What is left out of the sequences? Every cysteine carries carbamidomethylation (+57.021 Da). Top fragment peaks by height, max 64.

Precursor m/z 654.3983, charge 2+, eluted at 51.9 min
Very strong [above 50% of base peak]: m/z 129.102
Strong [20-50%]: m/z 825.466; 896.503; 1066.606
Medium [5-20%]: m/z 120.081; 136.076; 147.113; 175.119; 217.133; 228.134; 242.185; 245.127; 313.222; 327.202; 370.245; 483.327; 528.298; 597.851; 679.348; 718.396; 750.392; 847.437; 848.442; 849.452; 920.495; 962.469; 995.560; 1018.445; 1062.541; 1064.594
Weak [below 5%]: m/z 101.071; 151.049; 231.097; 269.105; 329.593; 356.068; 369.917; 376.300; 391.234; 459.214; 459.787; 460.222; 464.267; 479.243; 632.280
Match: LKAVAPSIHMIK, probability 99%
PTMs: none | Formula: C60H106N16O14S | Calculated mass: 1306.7795 Da | Matched intensity: 52% | Backbone bonds with an ion: 8 of 11 | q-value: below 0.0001 | From protein: Stage IV sporulation protein A (BATR1942_09270, A0ABM5LYL6) | Position in protein: 393-404 | Species: Bacillus atrophaeus | Measured neutral mass: 1306.782 Da
Marked peaks: y1-18 = 129.102, y1 = 147.113, b2 = 242.185, b3 = 313.222, int(KAVA) = 370.245, y3 = 391.234, b5 = 483.327, y4 = 528.298, y11^2 = 597.851, y7 = 825.466, y8 = 896.503, y9 = 995.560, y10 = 1066.606

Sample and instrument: Sample species: Bacillus atrophaeus ATCC 9372. Conditions of this sample: strain: ATCC 9372; material: spores; extract: SDS-PAGE single band, trypsin digest. The peptides come from proteins digested with trypsin. Spectra from Q Exactive HF.